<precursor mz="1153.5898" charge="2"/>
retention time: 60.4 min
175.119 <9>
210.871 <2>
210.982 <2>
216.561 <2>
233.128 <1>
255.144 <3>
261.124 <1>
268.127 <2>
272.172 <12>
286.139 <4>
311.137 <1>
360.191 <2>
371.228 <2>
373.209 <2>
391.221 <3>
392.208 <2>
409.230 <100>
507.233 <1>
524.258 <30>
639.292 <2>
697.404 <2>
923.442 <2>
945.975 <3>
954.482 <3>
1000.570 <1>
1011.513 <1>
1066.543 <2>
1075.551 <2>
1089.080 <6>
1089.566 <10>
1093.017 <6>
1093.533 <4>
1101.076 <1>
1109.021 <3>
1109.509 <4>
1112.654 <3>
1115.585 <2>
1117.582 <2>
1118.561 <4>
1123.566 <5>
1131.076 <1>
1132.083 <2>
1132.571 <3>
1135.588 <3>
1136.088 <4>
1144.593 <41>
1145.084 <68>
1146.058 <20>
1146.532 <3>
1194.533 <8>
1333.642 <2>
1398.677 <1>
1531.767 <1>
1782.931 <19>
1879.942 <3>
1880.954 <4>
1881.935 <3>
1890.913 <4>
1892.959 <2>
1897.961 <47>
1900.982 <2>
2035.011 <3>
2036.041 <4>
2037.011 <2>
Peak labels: 175.119: y1 +R; 272.172: y2 +P; 409.230: y3 +H; 524.258: y4 +D; 639.292: y5 +D; 923.442: y8 +GLN; 1194.533: y10 +PC(pam); 954.482: y16^2; 1089.080: y19^2 +VGI; 286.139: b3 +EVG; 1112.654: b10; 1782.931: b16; 1897.961: b17 +D; 2035.011: b18 +H; 1066.543: b19^2 +P; 255.144: y2-NH3; 391.221: y3-H2O; 392.208: y3-NH3; 507.233: y4-NH3; 1531.767: y13-NH3; 1890.913: y16-NH3; 945.975: y16-NH3^2; 268.127: b3-H2O; 1879.942: b17-H2O; 1880.954: b17-NH3; 1144.593: precursor-H2O^2; 1145.084: precursor-NH3^2; 233.128: PY-CO internal; 261.124: PY internal; 360.191: PYV internal
Possible peptides:
* EVGIPYVVVRPC(pam)GLNDDHPR (0.70)
* other (0.30)
Observed mass: 2305.165 Da

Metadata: The biological material was derived from Ectocarpus siliculosus. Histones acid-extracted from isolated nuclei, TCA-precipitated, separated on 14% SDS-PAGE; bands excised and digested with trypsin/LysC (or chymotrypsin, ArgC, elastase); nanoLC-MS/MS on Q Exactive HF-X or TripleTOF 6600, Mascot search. Conditions of this sample: strain: Ec32; material: histones from isolated nuclei; extract: acid-extracted histones, SDS-PAGE gel band, protease digest. The proteins underwent trypsin digestion. MS/MS on Q Exactive HF-X, fragmentation by HCD.